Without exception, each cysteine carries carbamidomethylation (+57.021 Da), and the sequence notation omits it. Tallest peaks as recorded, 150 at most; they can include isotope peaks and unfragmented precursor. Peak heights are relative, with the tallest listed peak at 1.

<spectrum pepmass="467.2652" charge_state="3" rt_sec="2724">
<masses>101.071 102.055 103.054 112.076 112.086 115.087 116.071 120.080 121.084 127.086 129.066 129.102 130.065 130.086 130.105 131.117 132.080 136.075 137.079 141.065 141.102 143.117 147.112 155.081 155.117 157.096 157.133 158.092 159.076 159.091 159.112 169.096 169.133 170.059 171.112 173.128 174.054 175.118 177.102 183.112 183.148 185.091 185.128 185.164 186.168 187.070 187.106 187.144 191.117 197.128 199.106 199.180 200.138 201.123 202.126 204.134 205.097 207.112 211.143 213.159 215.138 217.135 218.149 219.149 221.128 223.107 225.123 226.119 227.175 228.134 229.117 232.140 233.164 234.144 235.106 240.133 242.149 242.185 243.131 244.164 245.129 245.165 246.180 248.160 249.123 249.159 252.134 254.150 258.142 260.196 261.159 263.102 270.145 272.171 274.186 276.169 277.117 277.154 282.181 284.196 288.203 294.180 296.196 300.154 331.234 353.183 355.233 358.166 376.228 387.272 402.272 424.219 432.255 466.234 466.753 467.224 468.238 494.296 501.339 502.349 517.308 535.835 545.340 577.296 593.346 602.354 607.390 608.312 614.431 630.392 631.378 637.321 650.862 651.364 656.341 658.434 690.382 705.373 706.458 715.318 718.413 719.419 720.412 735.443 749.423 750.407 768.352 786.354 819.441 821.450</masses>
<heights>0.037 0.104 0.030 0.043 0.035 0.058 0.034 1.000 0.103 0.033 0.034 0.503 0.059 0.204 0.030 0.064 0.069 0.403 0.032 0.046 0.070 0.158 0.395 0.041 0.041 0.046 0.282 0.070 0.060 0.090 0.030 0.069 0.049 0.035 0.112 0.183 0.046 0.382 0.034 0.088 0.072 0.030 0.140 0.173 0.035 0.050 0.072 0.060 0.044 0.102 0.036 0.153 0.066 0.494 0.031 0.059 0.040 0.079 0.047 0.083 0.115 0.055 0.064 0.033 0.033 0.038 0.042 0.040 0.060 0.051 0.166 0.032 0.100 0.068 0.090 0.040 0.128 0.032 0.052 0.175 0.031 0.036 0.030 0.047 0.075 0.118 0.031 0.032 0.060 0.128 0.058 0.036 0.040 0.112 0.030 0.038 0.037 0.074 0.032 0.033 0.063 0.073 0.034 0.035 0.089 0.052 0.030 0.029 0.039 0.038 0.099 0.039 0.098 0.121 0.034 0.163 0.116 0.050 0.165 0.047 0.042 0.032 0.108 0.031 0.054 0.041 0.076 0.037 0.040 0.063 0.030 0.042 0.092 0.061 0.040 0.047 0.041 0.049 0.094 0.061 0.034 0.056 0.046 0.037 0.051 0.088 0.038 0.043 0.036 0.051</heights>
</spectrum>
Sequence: TPATATGDAIVAALK (confidence 99%)
PTMs: none
Share of listed intensity explained: 18%
Bonds covered: 9 of 14
Measured neutral mass: 1398.774 Da
Stretches of unproven order: T1-P2, T4-D8
Labelled peaks: 129.102 y1-H2O; 130.086 y1-NH3; 130.105 y1-H2O+i; 147.112 y1; 171.112 a2; 199.106 b2; 242.149 a3; 242.185 y2-H2O; 252.134 b3-H2O; 260.196 y2; 270.145 b3; 331.234 y3; 353.183 b4-H2O; 402.272 y4; 424.219 b5-H2O; 501.339 y5; 614.431 y6; 715.318 b8; 768.352 b9-H2O; 786.354 b9

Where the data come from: Proteolysis: trypsin. Measurements were performed with Q Exactive HF as the instrument.